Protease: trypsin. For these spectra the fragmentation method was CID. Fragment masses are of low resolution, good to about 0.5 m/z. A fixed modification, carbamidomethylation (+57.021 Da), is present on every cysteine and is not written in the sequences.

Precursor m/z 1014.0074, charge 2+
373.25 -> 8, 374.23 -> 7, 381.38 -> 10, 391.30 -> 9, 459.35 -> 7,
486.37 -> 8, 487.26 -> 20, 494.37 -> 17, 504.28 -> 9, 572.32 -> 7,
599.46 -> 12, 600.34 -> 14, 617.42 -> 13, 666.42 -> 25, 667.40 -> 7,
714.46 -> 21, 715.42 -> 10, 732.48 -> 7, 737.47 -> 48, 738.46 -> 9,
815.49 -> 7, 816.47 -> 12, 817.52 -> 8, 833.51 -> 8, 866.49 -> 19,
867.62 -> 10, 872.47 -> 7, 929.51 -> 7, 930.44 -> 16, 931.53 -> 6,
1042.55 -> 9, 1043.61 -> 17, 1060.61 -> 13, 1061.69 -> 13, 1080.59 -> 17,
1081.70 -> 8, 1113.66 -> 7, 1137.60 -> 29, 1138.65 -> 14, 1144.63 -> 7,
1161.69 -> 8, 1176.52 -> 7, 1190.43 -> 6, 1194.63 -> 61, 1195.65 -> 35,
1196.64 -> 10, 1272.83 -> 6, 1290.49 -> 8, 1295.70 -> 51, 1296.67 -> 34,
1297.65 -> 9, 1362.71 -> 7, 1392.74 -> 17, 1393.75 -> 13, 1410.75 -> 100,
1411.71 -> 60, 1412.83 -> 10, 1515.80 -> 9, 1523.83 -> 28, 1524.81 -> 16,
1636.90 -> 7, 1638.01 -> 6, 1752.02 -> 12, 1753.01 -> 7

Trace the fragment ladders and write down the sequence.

Neutral precursor mass: 2026.000 Da, from m/z 1014.0074 at charge 2+.

y series, read from the C-terminus, beginning at water plus a proton (19.018):
y? 381.38: +362.36 = a gap of unknown composition
y? 494.37: +112.99 = L/I
y? 666.42: +172.05 = a gap that fits A + T, or D + G (order open)
y? 737.47: +71.05 = A
y? 866.49: +129.02 = E
y? 1080.59: +214.10 = a gap that fits D + V, or L/I + T (order open)
y? 1137.60: +57.01 = G
y? 1194.63: +57.03 = G
y? 1295.70: +101.07 = T
y? 1410.75: +115.05 = D
y? 1523.83: +113.08 = L/I
y? 1636.90: +113.07 = L/I
y? 1752.02: +115.12 = D
Step from the final y ion to the whole peptide (MH+): 274.99 = a gap that fits C(+57.02) + D, or F + K/Q, or K/Q + M(+15.99) (order open)

b ladder, starting at 1.007 for a proton, read from the N-terminus:
b? 391.30: +390.29 = a gap of unknown composition
b? 504.28: +112.98 = L/I
b? 617.42: +113.14 = L/I
b? 732.48: +115.06 = D
b? 833.51: +101.03 = T
b? 1060.61: +227.10 = a gap that fits A + R, or K/Q + V, or L/I + N (order open)
b? 1161.69: +101.08 = T

Between the cleavages of b 1060.61 and y 1080.59, by the precursor mass: 113.19 = L/I

Reading, N- to C-terminus: {274.99}DLLDTGGLTEA{172.05}L{362.36} (unresolved stretches are given as masses). I and L are not distinguished.

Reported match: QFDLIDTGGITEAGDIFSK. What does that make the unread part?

- QF: calculated 275.127, observed 274.99
- GD: calculated 172.048, observed 172.05
- FSK: calculated 362.195, observed 362.36
The peptide's calculated mass is 2025.990 Da.

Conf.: 99%
Ion assignments: y14 = 1410.75 | y12 = 1194.63 | y14 isotope = 1411.71 | y13 = 1295.70 | y7 = 737.47 | y12 isotope = 1195.65 | y13 isotope = 1296.67 | y11 = 1137.60 | y15 = 1523.83 | y6 = 666.42 | b6-18 = 714.46 | b4-17 = 487.26 | y8 = 866.49 | y10 = 1080.59 | y4 = 494.37 | y14-18 = 1392.74 | b10-17 = 1043.61 | y15 isotope = 1524.81 | b9-17 = 930.44 | b5-17 = 600.34 | y11 isotope = 1138.65 | b10 = 1060.61 | b5 = 617.42 | b5-18 = 599.46 | b7-17 = 816.47 | y17 = 1752.02 | y3 = 381.38 | y8 isotope = 867.62 | y7 isotope = 738.46 | b10-18 = 1042.55 | b3 = 391.30 | b4 = 504.28 | b15-18 = 1515.80 | b4-18 = 486.37 | y10 isotope = 1081.70 | b11 = 1161.69 | b3-18 = 373.25 | b7-17 isotope = 817.52 | b7 = 833.51 | y6 isotope = 667.40 | b8-18 = 872.47 | y17 isotope = 1753.01 | b6 = 732.48 | y16 = 1636.90 | b11-17 = 1144.63 | y12-18 = 1176.52 | b7-18 = 815.49 | b9-18 = 929.51 | y16 isotope = 1638.01 | b9-17 isotope = 931.53